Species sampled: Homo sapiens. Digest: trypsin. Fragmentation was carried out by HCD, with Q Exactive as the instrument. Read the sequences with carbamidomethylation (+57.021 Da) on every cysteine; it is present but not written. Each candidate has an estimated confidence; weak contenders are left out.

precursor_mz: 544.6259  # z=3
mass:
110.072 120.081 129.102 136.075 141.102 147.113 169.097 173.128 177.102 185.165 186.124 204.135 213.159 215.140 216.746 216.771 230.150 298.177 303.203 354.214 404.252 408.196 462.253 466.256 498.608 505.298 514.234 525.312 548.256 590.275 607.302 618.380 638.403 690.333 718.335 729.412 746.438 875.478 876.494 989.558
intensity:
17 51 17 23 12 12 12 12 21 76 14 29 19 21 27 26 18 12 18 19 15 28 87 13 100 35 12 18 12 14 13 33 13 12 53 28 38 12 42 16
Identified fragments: 147.113 y1 +K; 204.135 y2 +G; 303.203 y3 +V; 404.252 y4 +T; 505.298 y5 +T; 618.380 y6 +L; 746.438 y7 +Q; 590.275 b5; 718.335 b6 +Q; 408.196 b7^2 +P; 129.102 y1-H2O; 186.124 y2-H2O; 729.412 y7-NH3; 177.102 a2; 690.333 a6; 110.072 Imm-H; 120.081 Imm-F
Suggested sequence: GFTHFQPAQLTTVGK (firm, 99%)
Mods: none
Formula: C75H114N20O21
Calculated mass: 1630.8467 Da
Precursor error: +5.6 ppm
Matched intensity: 41%
Bond coverage: 10 of 14
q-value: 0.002
Protein match: Adenylosuccinate lyase (ADSL, P30566)
Location: 156-170
Taxon: Homo sapiens
Order not shown by the fragments: G1-F5